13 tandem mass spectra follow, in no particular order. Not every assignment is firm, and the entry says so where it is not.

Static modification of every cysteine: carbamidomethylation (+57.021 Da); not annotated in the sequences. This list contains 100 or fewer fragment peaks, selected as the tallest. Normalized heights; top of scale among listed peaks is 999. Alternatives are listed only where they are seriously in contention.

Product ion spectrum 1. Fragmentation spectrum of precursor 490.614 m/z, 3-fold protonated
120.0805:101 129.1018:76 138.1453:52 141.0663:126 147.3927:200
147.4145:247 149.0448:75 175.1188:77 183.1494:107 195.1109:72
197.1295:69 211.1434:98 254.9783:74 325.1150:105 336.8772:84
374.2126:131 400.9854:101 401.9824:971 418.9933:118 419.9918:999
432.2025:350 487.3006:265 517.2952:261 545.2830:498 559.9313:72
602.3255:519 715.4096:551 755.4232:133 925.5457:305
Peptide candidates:
1. RGAM[Oxidation]IPLLDLAQR, almost certain, 99%
Molecular formula: C63H112N20O18S
Calculated mass: 1468.8184 Da
Explained intensity: 48%
Fragment assignments: y1 (175.1188); internal IP-CO (183.1494); internal IP (211.1434); y3 (374.2126); b4 (432.2025); y4 (487.3006); a5 (517.2952); b5 (545.2830); y5 (602.3255); y6 (715.4096); b7 (755.4232); y8 (925.5457)

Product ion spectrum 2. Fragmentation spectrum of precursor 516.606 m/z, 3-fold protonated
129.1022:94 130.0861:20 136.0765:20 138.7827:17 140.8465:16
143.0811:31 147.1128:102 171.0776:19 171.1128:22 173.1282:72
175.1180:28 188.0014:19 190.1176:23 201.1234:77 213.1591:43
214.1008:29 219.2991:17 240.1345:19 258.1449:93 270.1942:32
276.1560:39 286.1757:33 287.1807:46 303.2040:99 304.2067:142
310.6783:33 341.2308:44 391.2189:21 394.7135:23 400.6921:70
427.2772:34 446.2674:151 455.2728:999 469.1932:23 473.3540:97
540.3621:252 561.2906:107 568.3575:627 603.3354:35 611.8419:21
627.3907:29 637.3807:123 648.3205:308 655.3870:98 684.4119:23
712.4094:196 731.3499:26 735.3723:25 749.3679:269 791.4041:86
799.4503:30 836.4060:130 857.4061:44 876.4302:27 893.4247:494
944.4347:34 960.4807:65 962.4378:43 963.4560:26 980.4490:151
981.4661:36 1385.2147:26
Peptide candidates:
1. RLANLSGSTSDGLEK, almost certain, 99%
Molecular formula: C63H110N20O25
Calculated mass: 1546.7951 Da
Explained intensity: 79%
Organism: Trichoplusia ni
Fragment assignments: y1-H2O (129.1022); y1-NH3 (130.0861); y1 (147.1128); internal GL (171.1128); internal LS-CO (173.1282); internal LS (201.1234); y2-H2O (258.1449); b2 (270.1942); y2 (276.1560); b3 (341.2308); b8-H2O²⁺ (391.2189); a4 (427.2772); y4 (446.2674); b4 (455.2728); a5 (540.3621); y5 (561.2906); b5 (568.3575); a6 (627.3907); b6-H2O (637.3807); y6 (648.3205); b6 (655.3870); a7 (684.4119); b7 (712.4094); y7-H2O (731.3499); y7 (749.3679); b8 (799.4503); y8 (836.4060); y9 (893.4247); y10-H2O (962.4378); y10 (980.4490)

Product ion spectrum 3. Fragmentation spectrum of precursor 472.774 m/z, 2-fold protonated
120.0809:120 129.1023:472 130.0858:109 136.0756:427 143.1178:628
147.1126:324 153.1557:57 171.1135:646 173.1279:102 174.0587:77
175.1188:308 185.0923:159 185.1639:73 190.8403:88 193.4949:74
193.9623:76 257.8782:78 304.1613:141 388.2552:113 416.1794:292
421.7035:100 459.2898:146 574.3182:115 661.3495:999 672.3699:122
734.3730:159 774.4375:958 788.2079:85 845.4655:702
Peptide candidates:
1. VALSDAAAVK, almost certain, 99%
Molecular formula: C41H73N11O14
Calculated mass: 943.5338 Da
Explained intensity: 67%
Organism: Trichoplusia ni
Fragment assignments: y1-H2O (129.1023); y1-NH3 (130.0858); a2 (143.1178); y1 (147.1126); b2 (171.1135); y4 (388.2552); y5 (459.2898); y6 (574.3182); y7 (661.3495); y8 (774.4375); y9 (845.4655)

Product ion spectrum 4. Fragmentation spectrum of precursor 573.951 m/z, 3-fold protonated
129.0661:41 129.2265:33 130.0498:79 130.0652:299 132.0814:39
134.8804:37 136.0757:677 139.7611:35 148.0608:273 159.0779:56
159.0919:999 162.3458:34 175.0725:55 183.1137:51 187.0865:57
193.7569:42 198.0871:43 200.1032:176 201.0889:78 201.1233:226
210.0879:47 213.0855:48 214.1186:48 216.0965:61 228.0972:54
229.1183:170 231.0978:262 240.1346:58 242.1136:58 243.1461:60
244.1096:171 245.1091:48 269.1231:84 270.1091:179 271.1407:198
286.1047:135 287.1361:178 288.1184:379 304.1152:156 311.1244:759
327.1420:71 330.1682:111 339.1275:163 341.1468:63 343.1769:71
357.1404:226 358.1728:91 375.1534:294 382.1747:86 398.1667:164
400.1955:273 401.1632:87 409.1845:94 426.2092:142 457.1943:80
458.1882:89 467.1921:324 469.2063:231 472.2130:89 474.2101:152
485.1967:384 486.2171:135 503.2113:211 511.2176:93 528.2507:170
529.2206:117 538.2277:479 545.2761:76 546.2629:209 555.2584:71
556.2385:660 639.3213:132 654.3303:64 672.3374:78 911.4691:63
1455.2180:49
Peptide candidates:
1. EVVGWTPAAVNWVYE, highly likely, 85%
Molecular formula: C82H114N18O23
Calculated mass: 1718.8304 Da
Explained intensity: 28%
Organism: Trichoplusia ni
Fragment assignments: y1-H2O (130.0498); imm Y (136.0757); y1 (148.0608); imm W (159.0919); a2 (201.1233); b2 (229.1183); internal PAA (240.1346); y2 (311.1244); internal VGW (343.1769); b6-H2O (654.3303); b6 (672.3374); b9 (911.4691)

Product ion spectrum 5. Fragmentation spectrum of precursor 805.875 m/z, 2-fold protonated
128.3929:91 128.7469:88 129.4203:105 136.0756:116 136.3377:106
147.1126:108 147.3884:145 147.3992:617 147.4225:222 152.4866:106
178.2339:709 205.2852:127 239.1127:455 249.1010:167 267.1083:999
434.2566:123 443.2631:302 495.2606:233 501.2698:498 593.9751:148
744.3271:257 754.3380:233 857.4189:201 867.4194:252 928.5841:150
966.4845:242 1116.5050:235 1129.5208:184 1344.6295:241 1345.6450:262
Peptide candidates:
1. HESQYVLSGDYNAK, highly likely, 90%
Molecular formula: C70H103N19O25
Calculated mass: 1609.7372 Da
Explained intensity: 48%
Organism: Trichoplusia ni
Fragment assignments: imm Y (136.0756); y1 (147.1126); a2 (239.1127); b2-H2O (249.1010); b2 (267.1083); y4 (495.2606); b6 (744.3271); y7 (754.3380); b7 (857.4189); y8 (867.4194); y9 (966.4845); b10 (1116.5050); y12 (1344.6295)

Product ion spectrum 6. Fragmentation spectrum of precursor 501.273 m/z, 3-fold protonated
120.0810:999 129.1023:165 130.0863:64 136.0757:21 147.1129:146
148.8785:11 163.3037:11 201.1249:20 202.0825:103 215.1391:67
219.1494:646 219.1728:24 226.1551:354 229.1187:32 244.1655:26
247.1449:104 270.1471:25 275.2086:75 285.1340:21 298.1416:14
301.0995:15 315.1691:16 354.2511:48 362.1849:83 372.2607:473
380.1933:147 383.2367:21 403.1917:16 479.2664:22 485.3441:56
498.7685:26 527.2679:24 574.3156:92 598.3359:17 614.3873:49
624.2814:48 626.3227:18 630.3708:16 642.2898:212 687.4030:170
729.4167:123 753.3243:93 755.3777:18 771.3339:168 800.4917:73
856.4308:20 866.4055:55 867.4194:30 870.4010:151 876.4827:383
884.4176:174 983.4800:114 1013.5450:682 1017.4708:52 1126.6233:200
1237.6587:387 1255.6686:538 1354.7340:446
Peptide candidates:
1. FVELHFDEIPKK, almost certain, 99%
Molecular formula: C72H108N16O19
Calculated mass: 1500.7977 Da
Explained intensity: 80%
Fragment assignments: imm F (120.0810); y1-H2O (129.1023); y1-NH3 (130.0863); y1 (147.1129); internal VE-CO (201.1249); a2 (219.1494); internal PK (226.1551); internal VE (229.1187); b2 (247.1449); y2 (275.2086); internal HF (285.1340); y3-H2O (354.2511); internal ELH-H2O (362.1849); y3 (372.2607); internal ELH (380.1933); y4 (485.3441); y8-NH3²⁺ (498.7685); a5 (598.3359); y5 (614.3873); b5 (626.3227); y6 (729.4167); b6-H2O (755.3777); b7-H2O (870.4010); y7 (876.4827); y8 (1013.5450); b8 (1017.4708); y9 (1126.6233); y10-H2O (1237.6587); y10 (1255.6686); y11 (1354.7340)

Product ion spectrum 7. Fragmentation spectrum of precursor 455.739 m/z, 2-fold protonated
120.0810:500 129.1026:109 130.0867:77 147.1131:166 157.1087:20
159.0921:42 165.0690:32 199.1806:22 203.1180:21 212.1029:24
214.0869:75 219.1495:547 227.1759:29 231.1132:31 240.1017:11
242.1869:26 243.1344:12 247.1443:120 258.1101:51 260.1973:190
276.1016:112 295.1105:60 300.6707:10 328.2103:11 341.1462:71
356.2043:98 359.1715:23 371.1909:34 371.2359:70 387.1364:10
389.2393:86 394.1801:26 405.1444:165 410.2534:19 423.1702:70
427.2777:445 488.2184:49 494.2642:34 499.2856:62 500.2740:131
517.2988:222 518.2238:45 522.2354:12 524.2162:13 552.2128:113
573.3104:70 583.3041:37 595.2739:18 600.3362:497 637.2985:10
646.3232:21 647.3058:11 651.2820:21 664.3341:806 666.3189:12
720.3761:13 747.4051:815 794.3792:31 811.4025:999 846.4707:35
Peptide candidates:
1. VFM[Oxidation]QELK, almost certain, 99%
Molecular formula: C41H67N9O12S
Calculated mass: 909.4630 Da
Explained intensity: 81%
Fragment assignments: imm F (120.0810); y1-H2O (129.1026); y1-NH3 (130.0867); y1 (147.1131); a2 (219.1495); y2-H2O (242.1869); internal EL (243.1344); b2 (247.1443); internal QE (258.1101); y2 (260.1973); internal M[Oxidation]Q (276.1016); internal FM[Oxidation] (295.1105); internal QEL (371.1909); internal M[Oxidation]QE-H2O (387.1364); y3 (389.2393); b3 (394.1801); internal M[Oxidation]QE (405.1444); internal FM[Oxidation]Q (423.1702); y4-H2O (499.2856); y4-NH3 (500.2740); y4 (517.2988); b4 (522.2354); internal FM[Oxidation]QE (552.2128); y5-CH4SO (600.3362); y5-H2O (646.3232); y5-NH3 (647.3058); b5 (651.2820); y5 (664.3341); y6-CH4SO (747.4051); y6-NH3 (794.3792); y6 (811.4025)

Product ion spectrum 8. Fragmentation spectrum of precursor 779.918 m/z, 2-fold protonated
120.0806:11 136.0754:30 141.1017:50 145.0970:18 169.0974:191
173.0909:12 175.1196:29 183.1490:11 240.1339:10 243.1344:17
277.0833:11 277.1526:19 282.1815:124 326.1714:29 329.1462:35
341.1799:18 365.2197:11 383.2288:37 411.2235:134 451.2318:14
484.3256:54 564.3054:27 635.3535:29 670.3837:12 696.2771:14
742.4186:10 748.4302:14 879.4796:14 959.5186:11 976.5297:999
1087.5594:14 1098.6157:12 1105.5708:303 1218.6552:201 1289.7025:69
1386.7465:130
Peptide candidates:
1. TAPALEPMLALFER, almost certain, 99%
Molecular formula: C71H115N17O20S
Calculated mass: 1557.8225 Da
Explained intensity: 90%
Fragment assignments: imm F (120.0806); internal AP-CO (141.1017); a2 (145.0970); internal AP (169.0974); b2 (173.0909); y1 (175.1196); internal APA (240.1339); internal LE (243.1344); internal PAL (282.1815); b4 (341.1799); internal PALE (411.2235); y3 (451.2318); y4 (564.3054); y5 (635.3535); y6 (748.4302); y7 (879.4796); y8-NH3 (959.5186); y8 (976.5297); y9-H2O (1087.5594); y9 (1105.5708); y10 (1218.6552); y11 (1289.7025); y12 (1386.7465)

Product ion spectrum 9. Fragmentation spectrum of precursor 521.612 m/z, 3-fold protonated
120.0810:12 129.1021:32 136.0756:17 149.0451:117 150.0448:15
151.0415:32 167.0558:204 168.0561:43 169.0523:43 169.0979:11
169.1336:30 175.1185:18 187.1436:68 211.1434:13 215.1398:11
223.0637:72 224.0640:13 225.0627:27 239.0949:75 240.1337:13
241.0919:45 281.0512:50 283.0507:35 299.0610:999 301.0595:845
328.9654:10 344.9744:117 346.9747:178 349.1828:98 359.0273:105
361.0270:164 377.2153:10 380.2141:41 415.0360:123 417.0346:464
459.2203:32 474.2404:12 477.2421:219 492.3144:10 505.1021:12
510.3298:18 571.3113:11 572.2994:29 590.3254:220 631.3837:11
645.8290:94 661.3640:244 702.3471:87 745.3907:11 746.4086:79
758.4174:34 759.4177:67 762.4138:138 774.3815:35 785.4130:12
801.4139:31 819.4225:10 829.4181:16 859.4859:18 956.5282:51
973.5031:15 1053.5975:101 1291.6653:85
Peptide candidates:
1. MKDVIDVTALQSSR, almost certain, 99%
Molecular formula: C65H115N19O23S
Calculated mass: 1561.8134 Da
Explained intensity: 19%
Organism: Trichoplusia ni
Fragment assignments: y1 (175.1185); y3 (349.1828); b4 (474.2404); y4 (477.2421); y5 (590.3254); y6 (661.3640); b6 (702.3471); y7-NH3 (745.3907); y7 (762.4138); b7 (801.4139); b9 (973.5031)

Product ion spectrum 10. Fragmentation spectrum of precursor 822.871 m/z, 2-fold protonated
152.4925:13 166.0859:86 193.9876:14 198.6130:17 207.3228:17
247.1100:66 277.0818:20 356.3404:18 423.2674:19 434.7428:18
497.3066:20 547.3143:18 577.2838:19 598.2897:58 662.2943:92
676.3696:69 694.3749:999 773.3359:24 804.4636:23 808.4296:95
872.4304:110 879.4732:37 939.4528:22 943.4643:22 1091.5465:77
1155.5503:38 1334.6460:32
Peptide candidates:
1. VM[Oxidation]ENPDAPIPENM[Oxidation]R, highly likely, 90%
Molecular formula: C67H109N19O25S2
Calculated mass: 1643.7283 Da
Explained intensity: 30%
Organism: Trichoplusia ni
Fragment assignments: b2 (247.1100); y5-CH4SO (598.2897); y5 (662.2943); y13²⁺ (773.3359); y7-CH4SO (808.4296); y7 (872.4304); y8-CH4SO (879.4732); y8 (943.4643); y10-CH4SO (1091.5465); y10 (1155.5503)

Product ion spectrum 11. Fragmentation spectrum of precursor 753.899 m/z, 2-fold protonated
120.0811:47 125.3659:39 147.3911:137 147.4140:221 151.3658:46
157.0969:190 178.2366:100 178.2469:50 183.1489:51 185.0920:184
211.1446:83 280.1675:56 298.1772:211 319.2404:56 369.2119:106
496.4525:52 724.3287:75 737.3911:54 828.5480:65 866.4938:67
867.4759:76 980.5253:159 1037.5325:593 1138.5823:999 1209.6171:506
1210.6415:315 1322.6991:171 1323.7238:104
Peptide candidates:
1. SPLATGNIYTSNLR, highly likely, 90%
Molecular formula: C65H107N19O22
Calculated mass: 1505.7838 Da
Explained intensity: 69%
Organism: Trichoplusia ni
Fragment assignments: a2 (157.0969); internal PL-CO (183.1489); b2 (185.0920); internal PL (211.1446); b3-H2O (280.1675); b3 (298.1772); b4 (369.2119); y8 (980.5253); y9 (1037.5325); y10 (1138.5823); y11 (1209.6171); y12 (1322.6991)

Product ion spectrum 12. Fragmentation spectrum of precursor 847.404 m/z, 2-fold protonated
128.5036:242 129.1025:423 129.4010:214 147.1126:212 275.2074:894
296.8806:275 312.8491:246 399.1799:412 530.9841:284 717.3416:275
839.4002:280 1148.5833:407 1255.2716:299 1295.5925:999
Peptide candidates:
1. FNHFEDQEQMIKK, highly likely, 90%
Molecular formula: C75H112N20O23S
Calculated mass: 1692.7930 Da
Explained intensity: 43%
Organism: Trichoplusia ni
Fragment assignments: y1-H2O (129.1025); y1 (147.1126); y2 (275.2074); b3 (399.1799); y9 (1148.5833)

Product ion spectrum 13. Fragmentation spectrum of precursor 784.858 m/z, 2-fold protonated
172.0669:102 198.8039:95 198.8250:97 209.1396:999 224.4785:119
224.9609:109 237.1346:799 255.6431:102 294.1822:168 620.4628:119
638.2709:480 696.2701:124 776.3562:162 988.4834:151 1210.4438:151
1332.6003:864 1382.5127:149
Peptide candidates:
1. HVNDDGTVNAHDFK, about even, 60%
Fragment assignments: a2 (209.1396); b2 (237.1346); y2 (294.1822); b12²⁺ (638.2709); y9 (988.4834)

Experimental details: Species listed for the study: Spodoptera frugiperda and Trichoplusia ni. The enzyme used for digestion was trypsin. The peak lists were processed by MaxQuant, which moves fragments of known charge to their 1+ m/z.